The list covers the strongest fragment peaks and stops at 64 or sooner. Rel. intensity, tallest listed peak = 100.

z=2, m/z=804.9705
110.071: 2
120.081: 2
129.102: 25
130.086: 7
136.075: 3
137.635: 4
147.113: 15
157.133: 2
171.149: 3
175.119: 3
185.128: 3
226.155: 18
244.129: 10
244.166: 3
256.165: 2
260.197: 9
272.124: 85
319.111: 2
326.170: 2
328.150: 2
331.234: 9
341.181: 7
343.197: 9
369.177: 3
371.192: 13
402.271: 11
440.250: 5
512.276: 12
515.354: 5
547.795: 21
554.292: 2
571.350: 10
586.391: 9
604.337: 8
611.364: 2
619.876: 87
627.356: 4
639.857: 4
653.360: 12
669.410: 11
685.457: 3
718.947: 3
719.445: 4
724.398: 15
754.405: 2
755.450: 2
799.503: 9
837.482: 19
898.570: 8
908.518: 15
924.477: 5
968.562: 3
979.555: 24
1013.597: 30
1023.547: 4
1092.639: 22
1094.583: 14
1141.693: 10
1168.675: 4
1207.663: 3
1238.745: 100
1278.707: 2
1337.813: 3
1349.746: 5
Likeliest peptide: GDVVPKDVNVAIAAIK (0.99)
Mods: none; Formula: C72H125N19O22; Mass error: +1.1 ppm; Intensity explained: 81%; Bond coverage: 14 of 15; Protein: Tubulin alpha-8 chain (TUBA8, Q9NY65); Species: Homo sapiens; Stretches of unproven order: G1-D2
Matched peaks:
110.071: 2 unassigned
120.081: 2 unassigned
129.102: 25 y1-H2O
130.086: 7 y1-NH3
136.075: 3 unassigned
137.635: 4 unassigned
147.113: 15 y1
157.133: 2 int(AI-CO)
171.149: 3 unassigned
175.119: 3 unassigned
185.128: 3 int(AI)
226.155: 18 int(PK)
244.129: 10 a3
244.166: 3 unassigned
256.165: 2 int(AIA)
260.197: 9 y2
272.124: 85 b3
319.111: 2 unassigned
326.170: 2 unassigned
328.150: 2 unassigned
331.234: 9 y3
341.181: 7 int(PKD)
343.197: 9 a4
369.177: 3 unassigned
371.192: 13 b4
402.271: 11 y4
440.250: 5 int(VPKD)
512.276: 12 b10^2
515.354: 5 y5
547.795: 21 b11^2
554.292: 2 int(PKDVN)
571.350: 10 y11^2
586.391: 9 y6
604.337: 8 b12^2
611.364: 2 y12-NH3^2
619.876: 87 y12^2
627.356: 4 unassigned
639.857: 4 b13^2
653.360: 12 int(PKDVNV)
669.410: 11 y13^2
685.457: 3 y7
718.947: 3 y14^2
719.445: 4 y14^2 isotope
724.398: 15 unassigned
754.405: 2 unassigned
755.450: 2 unassigned
799.503: 9 y8
837.482: 19 unassigned
898.570: 8 y9
908.518: 15 unassigned
924.477: 5 b9
968.562: 3 unassigned
979.555: 24 unassigned
1013.597: 30 y10
1023.547: 4 b10
1092.639: 22 unassigned
1094.583: 14 b11
1141.693: 10 y11
1168.675: 4 unassigned
1207.663: 3 b12
1238.745: 100 y12
1278.707: 2 b13
1337.813: 3 y13
1349.746: 5 b14

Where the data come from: The specimen is from Homo sapiens. Sample details: material: right atrium biopsy; clinical group: mitral valve regurgitation; fraction: 8. Digested with trypsin. The measurements used Q Exactive as the mass spectrometer and HCD for fragmentation.